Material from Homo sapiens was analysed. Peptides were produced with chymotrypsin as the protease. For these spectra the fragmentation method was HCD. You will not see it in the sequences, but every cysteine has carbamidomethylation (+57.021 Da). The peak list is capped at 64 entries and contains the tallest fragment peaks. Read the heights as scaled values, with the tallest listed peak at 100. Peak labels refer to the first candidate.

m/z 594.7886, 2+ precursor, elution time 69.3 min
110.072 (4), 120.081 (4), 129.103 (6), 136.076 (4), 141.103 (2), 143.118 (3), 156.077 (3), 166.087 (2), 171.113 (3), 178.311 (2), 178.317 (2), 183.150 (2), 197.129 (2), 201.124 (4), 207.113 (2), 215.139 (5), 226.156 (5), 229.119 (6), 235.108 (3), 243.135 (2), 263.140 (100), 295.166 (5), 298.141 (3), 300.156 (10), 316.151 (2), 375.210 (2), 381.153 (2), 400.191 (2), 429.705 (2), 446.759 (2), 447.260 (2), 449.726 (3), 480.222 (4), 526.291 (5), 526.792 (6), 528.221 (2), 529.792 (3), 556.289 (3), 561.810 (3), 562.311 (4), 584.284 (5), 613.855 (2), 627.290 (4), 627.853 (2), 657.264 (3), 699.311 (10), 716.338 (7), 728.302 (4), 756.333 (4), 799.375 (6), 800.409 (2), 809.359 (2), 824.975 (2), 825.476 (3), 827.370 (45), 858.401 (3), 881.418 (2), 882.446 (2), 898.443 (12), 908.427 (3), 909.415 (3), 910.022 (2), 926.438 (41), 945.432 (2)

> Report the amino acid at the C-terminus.
F, phenylalanine.

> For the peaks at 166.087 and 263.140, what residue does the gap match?
The separation is 97.053, consistent with proline (P) at residue mass 97.053.

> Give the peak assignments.
166.087 y1+ +F
263.140 y2+ +P
171.113 b2+ +VA
300.156 b3+ +E
584.284 b5+ +FH
699.311 b6+ +D
827.370 b7+ +Q
926.438 b8+ +V
809.359 b7-H2O+
908.427 b8-H2O+
909.415 b8-NH3+
143.118 a2+
556.289 a5+
799.375 a7+
898.443 a8+
197.129 int VP
381.153 int HDQ
480.222 int HDQV
528.221 int FHDQ
110.072 imm. H
120.081 imm. F

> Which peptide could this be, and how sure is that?
* VAEFHDQVPF 0.99